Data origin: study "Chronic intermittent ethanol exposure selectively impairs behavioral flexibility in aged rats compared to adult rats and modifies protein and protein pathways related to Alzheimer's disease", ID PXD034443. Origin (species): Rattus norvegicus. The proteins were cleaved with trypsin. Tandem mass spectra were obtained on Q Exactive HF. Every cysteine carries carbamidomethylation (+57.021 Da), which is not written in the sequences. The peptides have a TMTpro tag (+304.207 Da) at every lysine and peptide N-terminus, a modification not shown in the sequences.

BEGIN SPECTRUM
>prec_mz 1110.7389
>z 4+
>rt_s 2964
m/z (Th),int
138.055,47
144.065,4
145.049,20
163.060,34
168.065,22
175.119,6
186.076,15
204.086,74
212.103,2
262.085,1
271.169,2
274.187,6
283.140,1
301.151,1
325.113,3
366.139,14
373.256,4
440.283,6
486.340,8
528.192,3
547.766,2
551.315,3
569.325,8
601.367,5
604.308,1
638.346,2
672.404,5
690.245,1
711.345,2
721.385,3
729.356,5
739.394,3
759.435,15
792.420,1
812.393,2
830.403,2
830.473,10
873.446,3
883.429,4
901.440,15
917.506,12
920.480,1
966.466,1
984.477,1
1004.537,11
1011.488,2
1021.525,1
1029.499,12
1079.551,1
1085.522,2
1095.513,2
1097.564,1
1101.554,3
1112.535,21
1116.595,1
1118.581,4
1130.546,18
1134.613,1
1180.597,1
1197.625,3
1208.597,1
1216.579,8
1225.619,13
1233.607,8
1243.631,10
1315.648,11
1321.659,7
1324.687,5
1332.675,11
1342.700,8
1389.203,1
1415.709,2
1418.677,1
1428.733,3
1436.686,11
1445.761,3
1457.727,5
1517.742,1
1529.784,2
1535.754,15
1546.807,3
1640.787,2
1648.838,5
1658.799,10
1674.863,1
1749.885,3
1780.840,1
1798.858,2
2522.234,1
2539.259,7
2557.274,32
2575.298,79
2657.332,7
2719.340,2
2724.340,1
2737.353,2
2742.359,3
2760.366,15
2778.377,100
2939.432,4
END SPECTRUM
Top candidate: YTCTAQTIVDN[Glycan:HexNAc2Hex9]SSASADLVVR
How sure: fairly high
Molecular formula: C172[13C]7H296N30[15N]2O94S
Theoretical neutral mass: 4438.9262 Da
Precursor mass error: +0.1 ppm
Matched intensity: 75%
Backbone bonds with an ion: 19 of 20
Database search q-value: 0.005
From protein: Contactin-1 (Cntn1, Q63198)
Neutral mass: 4438.926 Da
Stretches of unproven order: Y1-T2
Assignments:
- 2778.38: Y1
- 2575.30: Y0
- 204.09: HexNAc oxonium
- 138.06: HexNAc fragment oxonium
- 168.07: HexNAc-2H2O oxonium
- 1112.54: b7-H2O
- 1130.55: b7
- 901.44: b5
- 186.08: HexNAc-H2O oxonium
- 759.44: y7
- 366.14: HexHexNAc oxonium
- 1225.62: b8-H2O
- 917.51: y9
- 1029.50: b6
- 1004.54: y10
- 1315.65: y13-NH3
- 1332.68: y13
- 1243.63: b8
- 830.47: y8
- 1658.80: b12
- 1216.58: y12-NH3
- 1233.61: y12
- 486.34: y4
- 1342.70: b9
- 569.33: b2
- 175.12: y1
- 440.28: a1
- 274.19: y2
- 672.40: y6
- 1457.73: b10
- 729.36: b3
- 1324.69: b9-H2O
- 601.37: y5
- 883.43: b5-H2O
- 144.07: HexNAc fragment oxonium
- 373.26: y3
- 1118.58: y11
- 1101.55: y11-NH3
- 1428.73: y14-NH3
- 528.19: Hex2HexNAc oxonium
- 1445.76: y14
- 1546.81: y15
- 873.45: a5
- 551.32: b2-H2O
- 812.39: b4-H2O
- 1529.78: y15-NH3
- 711.35: b3-H2O
- 830.40: b4
- 1640.79: b12-H2O
- 1011.49: b6-H2O
- 1798.86: b14-H2O
- 301.15: internal TAQ
- 262.09: internal TC
- 283.14: internal TAQ-H2O
- 1674.86: y16